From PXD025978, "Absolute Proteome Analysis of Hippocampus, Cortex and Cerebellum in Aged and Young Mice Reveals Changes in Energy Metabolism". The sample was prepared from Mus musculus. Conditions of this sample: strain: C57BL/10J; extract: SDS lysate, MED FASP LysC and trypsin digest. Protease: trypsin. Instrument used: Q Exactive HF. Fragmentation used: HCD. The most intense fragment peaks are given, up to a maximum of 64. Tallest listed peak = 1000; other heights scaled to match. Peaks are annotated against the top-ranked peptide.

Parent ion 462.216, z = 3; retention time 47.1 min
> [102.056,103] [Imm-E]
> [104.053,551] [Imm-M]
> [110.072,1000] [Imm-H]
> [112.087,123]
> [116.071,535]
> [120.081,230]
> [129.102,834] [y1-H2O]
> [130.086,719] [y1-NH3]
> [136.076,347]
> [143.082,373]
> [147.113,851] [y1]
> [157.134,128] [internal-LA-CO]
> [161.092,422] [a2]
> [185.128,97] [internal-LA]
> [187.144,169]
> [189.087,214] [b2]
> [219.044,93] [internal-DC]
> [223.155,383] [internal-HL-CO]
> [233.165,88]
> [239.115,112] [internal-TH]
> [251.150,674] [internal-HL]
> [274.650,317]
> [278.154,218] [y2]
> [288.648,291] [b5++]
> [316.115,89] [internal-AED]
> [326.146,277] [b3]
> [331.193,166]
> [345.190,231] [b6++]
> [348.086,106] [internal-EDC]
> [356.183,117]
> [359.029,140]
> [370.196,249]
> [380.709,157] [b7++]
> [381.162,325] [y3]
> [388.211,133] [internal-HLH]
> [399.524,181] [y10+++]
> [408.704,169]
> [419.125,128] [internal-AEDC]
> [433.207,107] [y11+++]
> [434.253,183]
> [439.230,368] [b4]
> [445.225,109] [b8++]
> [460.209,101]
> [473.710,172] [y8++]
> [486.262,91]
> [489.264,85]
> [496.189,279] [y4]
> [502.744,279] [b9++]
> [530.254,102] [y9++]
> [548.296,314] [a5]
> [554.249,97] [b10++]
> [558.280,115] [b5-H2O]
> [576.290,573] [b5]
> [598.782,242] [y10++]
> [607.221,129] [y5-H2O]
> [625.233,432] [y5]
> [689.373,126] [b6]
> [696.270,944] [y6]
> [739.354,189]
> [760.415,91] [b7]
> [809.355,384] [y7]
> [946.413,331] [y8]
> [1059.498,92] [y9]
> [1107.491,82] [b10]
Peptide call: STHLHLAEDCMK [confident, 99%]
Elemental formula: C57H93N17O19S2; Calculated monoisotopic mass: 1383.6275 Da; Explained intensity: 79%; Backbone bonds with an ion: 11 of 11; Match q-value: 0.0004; Peptide ends: one end was not made by the enzyme; Order not shown by the fragments: none